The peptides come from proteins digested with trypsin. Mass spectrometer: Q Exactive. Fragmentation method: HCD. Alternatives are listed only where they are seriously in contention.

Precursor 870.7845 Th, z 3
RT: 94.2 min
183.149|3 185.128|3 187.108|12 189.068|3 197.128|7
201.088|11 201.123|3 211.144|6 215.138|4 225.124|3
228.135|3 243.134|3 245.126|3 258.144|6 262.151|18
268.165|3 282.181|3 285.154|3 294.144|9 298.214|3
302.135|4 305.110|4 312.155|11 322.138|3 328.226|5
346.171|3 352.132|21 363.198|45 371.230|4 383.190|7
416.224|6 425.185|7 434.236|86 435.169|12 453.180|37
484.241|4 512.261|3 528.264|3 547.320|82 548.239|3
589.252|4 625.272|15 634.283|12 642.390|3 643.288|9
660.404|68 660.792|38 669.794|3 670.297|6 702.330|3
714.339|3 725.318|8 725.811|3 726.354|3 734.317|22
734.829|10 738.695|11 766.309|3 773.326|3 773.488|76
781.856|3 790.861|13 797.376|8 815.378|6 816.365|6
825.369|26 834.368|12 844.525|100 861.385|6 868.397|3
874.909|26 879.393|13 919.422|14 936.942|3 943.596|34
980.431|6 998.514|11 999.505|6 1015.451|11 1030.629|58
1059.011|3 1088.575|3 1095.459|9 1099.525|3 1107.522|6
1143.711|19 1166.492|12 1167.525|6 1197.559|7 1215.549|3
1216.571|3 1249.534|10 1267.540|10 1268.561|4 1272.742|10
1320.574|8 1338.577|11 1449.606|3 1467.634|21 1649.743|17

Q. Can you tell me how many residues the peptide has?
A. It contains 25 residues.

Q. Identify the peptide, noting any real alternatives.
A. MGYTPDTLTDATAELSVALLLATSR (high, 99%)

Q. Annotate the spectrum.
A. 844.53 (y8+) | 434.24 (y4+) | 547.32 (y5+) | 773.49 (y7+) | 660.40 (y6+) | 1030.63 (y10+) | 363.20 (y3+) | 453.18 (b4+) | 943.60 (y9+) | 352.13 (b3+) | 1467.63 (b14+) | 1143.71 (y11+) | 262.15 (y2+) | 1649.74 (b16-H2O+) | 879.39 (b8+) | 187.11 (int SV) | 435.17 (b4-H2O+) | 1166.49 (b11+) | 201.09 (int AE) | 1338.58 (b13+) | 1267.54 (b12+) | 1272.74 (y12+) | 1249.53 (b12-H2O+) | 1095.46 (b10+) | 1320.57 (b13-H2O+) | 197.13 (int TL-H2O) | 425.19 (a4+) | 861.39 (b8-H2O+) | 416.22 (y4-H2O+) | 258.14 (int SVA) | 980.43 (b9+) | 302.14 (int TAE) | 215.14 (int TL) | 371.23 (int LSVA) | 243.13 (int EL) | 298.21 (int ALL) | 1449.61 (b14-H2O+) | 642.39 (y6-H2O+) | 201.12 (int LS) | 766.31 (b7+) | 528.26 (int PDTLT) | 189.07 (b2+) | 225.12 (int EL-H2O) | 185.13 (int AL) | 245.13 (y2-NH3+) | 346.17 (y3-NH3+) | 322.14 (int GYT)